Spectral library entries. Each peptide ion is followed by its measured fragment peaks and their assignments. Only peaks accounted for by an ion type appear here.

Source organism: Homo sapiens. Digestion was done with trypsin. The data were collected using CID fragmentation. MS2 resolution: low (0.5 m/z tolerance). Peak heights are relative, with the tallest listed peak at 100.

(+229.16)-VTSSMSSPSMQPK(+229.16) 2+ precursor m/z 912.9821
376.31 Th, 24 (y1+)
430.43 Th, 11 (b2+)
473.34 Th, 100 (y2+)
517.35 Th, 11 (b3+)
822.36 Th, 33 (b6+)
823.36 Th, 18 (b6+ M+1)
891.46 Th, 52 (b7-H2O+)
904.24 Th, 46 (prec-H2O++)
1003.69 Th, 23 (y7+)
1090.94 Th, 18 (y8+)
1224.87 Th, 16 (b10+)
1352.81 Th, 48 (b11+)
1353.67 Th, 21 (b11+ M+1)
1496.92 Th, 29 (y12+)
Conf.: 99%

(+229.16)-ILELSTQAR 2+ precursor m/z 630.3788
315.29 Th, 22 (a1+)
343.23 Th, 46 (b1+)
475.29 Th, 20 (y4+)
544.25 Th, 15 (y5-H2O+)
562.29 Th, 15 (y5+)
585.34 Th, 38 (b3+)
586.29 Th, 12 (b3+ M+1)
621.73 Th, 100 (prec-H2O++)
657.35 Th, 9 (y6-H2O+)
675.39 Th, 32 (y6+)
698.47 Th, 22 (b4+)
786.44 Th, 30 (y7-H2O+)
804.33 Th, 32 (y7+)
917.49 Th, 69 (y8+)
918.48 Th, 42 (y8+ M+1)
1085.63 Th, 20 (b8+)
Conf.: 99%